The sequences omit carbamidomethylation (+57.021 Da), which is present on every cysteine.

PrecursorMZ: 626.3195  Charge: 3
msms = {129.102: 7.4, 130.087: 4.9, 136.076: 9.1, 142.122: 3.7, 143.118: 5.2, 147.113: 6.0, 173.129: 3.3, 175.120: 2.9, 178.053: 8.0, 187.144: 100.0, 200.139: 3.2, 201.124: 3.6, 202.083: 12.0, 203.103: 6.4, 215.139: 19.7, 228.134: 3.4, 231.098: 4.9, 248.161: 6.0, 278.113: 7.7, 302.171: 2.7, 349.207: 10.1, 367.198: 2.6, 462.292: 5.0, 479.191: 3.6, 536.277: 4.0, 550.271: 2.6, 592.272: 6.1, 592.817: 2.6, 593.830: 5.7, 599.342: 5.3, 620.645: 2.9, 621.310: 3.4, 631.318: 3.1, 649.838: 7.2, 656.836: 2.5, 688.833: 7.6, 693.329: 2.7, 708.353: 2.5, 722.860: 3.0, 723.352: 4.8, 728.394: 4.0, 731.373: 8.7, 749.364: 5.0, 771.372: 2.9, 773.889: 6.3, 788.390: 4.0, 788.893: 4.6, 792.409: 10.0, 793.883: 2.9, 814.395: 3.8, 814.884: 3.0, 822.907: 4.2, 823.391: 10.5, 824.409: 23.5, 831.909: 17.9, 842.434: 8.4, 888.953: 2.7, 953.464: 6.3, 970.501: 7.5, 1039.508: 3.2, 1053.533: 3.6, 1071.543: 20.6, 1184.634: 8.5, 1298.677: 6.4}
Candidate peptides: {"TLSNYNLTQNEHLTTK": "high"}
Elemental formula: C80H129N23O29 | Calculated mass: 1875.9327 Da | Mass error: +2.1 ppm | Share of listed intensity explained: 73% | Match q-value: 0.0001 | Protein match: Nucleoporin NUP133 (NUP133, P36161) | Protein positions: 617-632 | Species: Saccharomyces cerevisiae | Residues the ladder does not order: T1-L2
Fragment annotation: 129.102 -> y_1-H2O | 130.087 -> y_1-NH3 | 136.076 -> imm(Y) | 147.113 -> y_1 | 173.129 -> int. LS-CO | 187.144 -> a_2 | 200.139 -> int. NL-CO | 201.124 -> int. LS | 202.083 -> int. SN | 203.103 -> int. TT | 215.139 -> b_2 | 228.134 -> int. NL | 248.161 -> y_2 | 278.113 -> int. NY | 302.171 -> b_3 | 349.207 -> y_3 | 462.292 -> y_4 | 479.191 -> int. SNYN | 536.277 -> y_9(2+) | 592.817 -> y_10(2+) | 599.342 -> y_5 | 620.645 -> parent-NH3(3+) | 649.838 -> y_11(2+) | 693.329 -> b_6 | 722.860 -> y_12-NH3(2+) | 728.394 -> y_6 | 731.373 -> y_12(2+) | 788.390 -> y_13(2+) | 788.893 -> y_13(2+) M+1 | 822.907 -> y_14-H2O(2+) | 823.391 -> y_14-NH3(2+) | 831.909 -> y_14(2+) | 842.434 -> y_7 | 953.464 -> y_8-NH3 | 970.501 -> y_8 | 1053.533 -> y_9-H2O | 1071.543 -> y_9 | 1184.634 -> y_10 | 1298.677 -> y_11

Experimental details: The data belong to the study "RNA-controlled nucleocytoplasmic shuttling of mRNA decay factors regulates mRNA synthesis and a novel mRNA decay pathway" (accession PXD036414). The sample material stems from Saccharomyces cerevisiae. Experimental condition: treatment: anti-FLAG pull-down (bait Xrn1-FLAG); extract: SDS-PAGE in-gel tryptic digest. The enzyme used for digestion was trypsin. Instrument: Q Exactive; fragmentation: HCD.